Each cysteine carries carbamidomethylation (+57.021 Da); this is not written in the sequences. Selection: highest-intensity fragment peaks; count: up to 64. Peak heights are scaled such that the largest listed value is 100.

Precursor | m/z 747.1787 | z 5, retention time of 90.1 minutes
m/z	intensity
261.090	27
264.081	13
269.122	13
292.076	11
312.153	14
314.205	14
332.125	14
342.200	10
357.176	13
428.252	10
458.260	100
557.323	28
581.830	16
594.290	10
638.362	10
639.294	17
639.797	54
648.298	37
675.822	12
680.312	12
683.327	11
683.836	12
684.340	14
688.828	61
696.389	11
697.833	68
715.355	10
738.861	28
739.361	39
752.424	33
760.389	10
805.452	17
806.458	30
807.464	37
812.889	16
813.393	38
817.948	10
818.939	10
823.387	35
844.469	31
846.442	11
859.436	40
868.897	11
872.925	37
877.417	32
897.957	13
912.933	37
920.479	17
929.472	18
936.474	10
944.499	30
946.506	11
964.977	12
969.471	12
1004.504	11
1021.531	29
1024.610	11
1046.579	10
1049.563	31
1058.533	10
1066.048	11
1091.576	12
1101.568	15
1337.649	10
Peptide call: QDILHEHYTGTVVMEALCMIDLLNQHIVPDVK
Estimated confidence: 90%
PTMs: only the fixed ones | Matched intensity: 57% | Source protein: GLNA, glutamine synthase (GLNA, B7G6Q6) | Species: Phaeodactylum tricornutum | Residues whose order the peaks leave open: Q1-I3, L4-T11, V13-M14, I20-D21, N24-Q25, H26-I27, P29-K32
Assignments:
ME internal 261.090
CM-CO internal 264.081
CM internal 292.076
VPD internal 312.153
MEA internal 332.125
DIL internal 342.200
b3 357.176
y4 458.260
y5 557.323
y10++ 581.830
y11++ 638.362
b11-H2O++ 639.294
b11-NH3++ 639.797
b11++ 648.298
b12-H2O++ 688.828
b12++ 697.833
b13-NH3++ 738.861
b13-NH3++ 13C 739.361
y13++ 752.424
y7 807.464
b14++ 812.889
y14++ 817.948
b15-NH3++ 868.897
b15++ 877.417
y15++ 897.957
b16++ 912.933
b17++ 969.471
y9 1049.563

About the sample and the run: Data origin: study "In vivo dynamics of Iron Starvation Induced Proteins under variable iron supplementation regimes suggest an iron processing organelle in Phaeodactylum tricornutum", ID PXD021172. The material is from Phaeodactylum tricornutum. Sample details: material: cells. Proteins were cut into peptides with trypsin. Data were collected on Q Exactive Plus.